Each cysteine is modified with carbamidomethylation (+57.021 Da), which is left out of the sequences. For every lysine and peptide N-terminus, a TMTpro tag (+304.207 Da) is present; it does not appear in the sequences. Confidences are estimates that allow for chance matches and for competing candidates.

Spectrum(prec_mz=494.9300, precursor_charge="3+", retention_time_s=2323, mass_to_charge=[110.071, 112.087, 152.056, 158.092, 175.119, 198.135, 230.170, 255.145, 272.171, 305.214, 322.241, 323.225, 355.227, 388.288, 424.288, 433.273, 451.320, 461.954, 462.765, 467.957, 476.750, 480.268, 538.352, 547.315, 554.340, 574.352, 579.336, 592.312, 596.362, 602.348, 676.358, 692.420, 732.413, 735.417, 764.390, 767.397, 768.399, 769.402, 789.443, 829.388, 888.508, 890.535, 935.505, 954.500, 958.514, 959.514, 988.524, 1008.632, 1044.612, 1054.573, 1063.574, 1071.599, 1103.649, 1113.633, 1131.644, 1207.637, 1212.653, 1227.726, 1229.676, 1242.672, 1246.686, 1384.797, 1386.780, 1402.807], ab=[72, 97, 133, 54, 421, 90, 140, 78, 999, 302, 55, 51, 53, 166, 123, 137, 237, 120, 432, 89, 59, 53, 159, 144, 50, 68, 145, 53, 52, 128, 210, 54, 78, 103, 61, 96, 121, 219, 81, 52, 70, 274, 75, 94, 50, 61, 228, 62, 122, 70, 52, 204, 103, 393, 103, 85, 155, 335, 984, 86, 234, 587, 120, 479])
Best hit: QNEIVRS(+79.97)PR
Certainty: 0.99
Runners-up: none
Mods: phosphorylation on S7; Chemical formula: C53[13C]7H105N18[15N]2O21P; Calculated mass: 1481.7676 Da; Precursor mass error: +0.4 ppm; Cleavages seen: 8 of 8; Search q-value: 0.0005; From protein: Oxysterol-binding protein-related protein 6 (Osbpl6, Q8BXR9); Order taken from the database: none
Explained peaks: 272.171 = y2, 175.119 = y1, 1113.633 = b7-98, 305.214 = tag ion, 676.358 = b3, 547.315 = b2, 433.273 = b1, 1044.612 = b6, 112.087 = imm(R-17), 789.443 = b4, 255.145 = y2-17, 888.508 = b5, 158.092 = y1-17, 355.227 = y6-98^2+, 596.362 = y5-98

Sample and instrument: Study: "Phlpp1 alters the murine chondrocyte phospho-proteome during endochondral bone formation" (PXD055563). The material is from Mus musculus. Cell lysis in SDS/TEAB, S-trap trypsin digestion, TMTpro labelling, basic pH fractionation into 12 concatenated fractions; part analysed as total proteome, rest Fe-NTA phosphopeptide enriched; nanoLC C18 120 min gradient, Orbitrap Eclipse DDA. Proteins were subjected to digestion with trypsin.